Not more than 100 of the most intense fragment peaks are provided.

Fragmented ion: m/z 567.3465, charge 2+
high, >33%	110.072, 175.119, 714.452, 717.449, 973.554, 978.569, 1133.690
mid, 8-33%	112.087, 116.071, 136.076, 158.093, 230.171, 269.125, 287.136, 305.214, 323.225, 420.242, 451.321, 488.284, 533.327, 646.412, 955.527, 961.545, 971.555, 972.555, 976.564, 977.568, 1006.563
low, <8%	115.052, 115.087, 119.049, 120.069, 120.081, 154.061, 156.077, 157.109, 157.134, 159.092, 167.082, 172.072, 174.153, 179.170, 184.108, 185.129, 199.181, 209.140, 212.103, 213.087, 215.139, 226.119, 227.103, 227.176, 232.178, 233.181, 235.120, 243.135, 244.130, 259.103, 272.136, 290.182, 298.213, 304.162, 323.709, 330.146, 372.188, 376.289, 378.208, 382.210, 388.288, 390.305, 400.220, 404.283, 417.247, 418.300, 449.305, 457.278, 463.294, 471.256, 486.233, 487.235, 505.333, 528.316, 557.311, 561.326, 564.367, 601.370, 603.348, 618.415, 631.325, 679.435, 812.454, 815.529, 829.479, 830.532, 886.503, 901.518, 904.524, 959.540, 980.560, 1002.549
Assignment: (+304.21)-DLIAIER [50%] or (+304.21)-DILALER [50%]
The sequence fits with Ile and with Leu.
Labelled peaks, taking the likeliest candidate: immonium R-NH3 at 112.087; y1-H2O at 157.109; y1-NH3 at 158.093; y1 at 175.119; y2-NH3 at 287.136; internal LIA at 298.213; y2 at 304.162; cleaved tag at 305.214; y3-NH3 at 400.220; y3 at 417.247; b1 at 420.242; y4-NH3 at 471.256; y4 at 488.284; a2 at 505.333; b2 at 533.327; y5 at 601.370; a3 at 618.415; b3 at 646.412; y6 at 714.452; b4 at 717.449; b5 at 830.532; prec at 1133.690

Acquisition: The sample analysed here came from Homo sapiens. Heart tissue reduced/alkylated (TCEP, chloroacetamide), SP3 Lys-C/trypsin digestion, TiO2 then Fe-NTA phosphopeptide enrichment, TMTpro labelling, high-pH reversed-phase fractionation into 12 fractions, nanoLC C18 on Q Exactive HF-X, DDA top15 HCD. The proteins were cleaved with trypsin. Instrument | Q Exactive HF-X. Charge deconvolution was applied to those fragments whose charge was readable.